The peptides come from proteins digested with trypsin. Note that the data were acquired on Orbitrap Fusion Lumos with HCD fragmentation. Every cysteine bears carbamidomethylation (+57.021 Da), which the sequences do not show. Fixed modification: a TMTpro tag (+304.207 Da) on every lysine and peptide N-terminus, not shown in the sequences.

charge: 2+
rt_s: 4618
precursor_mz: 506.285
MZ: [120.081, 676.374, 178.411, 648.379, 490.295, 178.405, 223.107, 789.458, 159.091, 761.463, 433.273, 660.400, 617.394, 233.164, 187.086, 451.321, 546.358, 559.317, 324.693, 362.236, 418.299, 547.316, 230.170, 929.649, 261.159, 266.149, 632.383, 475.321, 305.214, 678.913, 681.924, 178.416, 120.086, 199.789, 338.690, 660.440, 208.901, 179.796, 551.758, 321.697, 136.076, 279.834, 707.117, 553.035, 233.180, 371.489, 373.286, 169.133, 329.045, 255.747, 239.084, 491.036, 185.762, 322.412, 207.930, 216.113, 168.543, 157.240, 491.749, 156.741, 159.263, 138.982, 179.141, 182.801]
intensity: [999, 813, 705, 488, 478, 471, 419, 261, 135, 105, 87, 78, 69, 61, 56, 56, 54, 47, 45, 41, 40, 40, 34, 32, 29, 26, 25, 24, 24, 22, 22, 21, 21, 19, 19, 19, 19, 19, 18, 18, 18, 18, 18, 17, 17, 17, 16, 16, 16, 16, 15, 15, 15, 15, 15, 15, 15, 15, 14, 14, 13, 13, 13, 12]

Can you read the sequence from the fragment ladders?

Charge 2+ and m/z 506.285 put the neutral mass of the precursor at 1010.555 Da.

b series, N-terminal end first, starting from the mass of a proton (1.007):
b1 362.236: +361.229 = G with the terminal +304.21
b2 433.273: +71.037 = A
b3 490.295: +57.022 = G
b4 676.374: +186.079 = W
b5 789.458: +113.084 = L/I
How far from the last b ion to MH+ minus water? 204.09 = a gap, perhaps F + G

The steps fix GAGWL[204.09], where a mass stands for residues that they leave open. Any L could be I.

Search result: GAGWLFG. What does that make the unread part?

FG weighs 204.090, for the gap of 204.09.
Peptide mass: 1010.551 Da (calculated).

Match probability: 90%
Peak identities: 223.107 is y2 +FG, 362.236 is b1 +G, 433.273 is b2 +A, 490.295 is b3 +G, 676.374 is b4 +W, 789.458 is b5 +L, 648.379 is a4, 761.463 is a5, 233.164 is internal LF-CO, 261.159 is internal LF, 120.081 is imm(F), 159.091 is imm(W), 305.214 is whole tag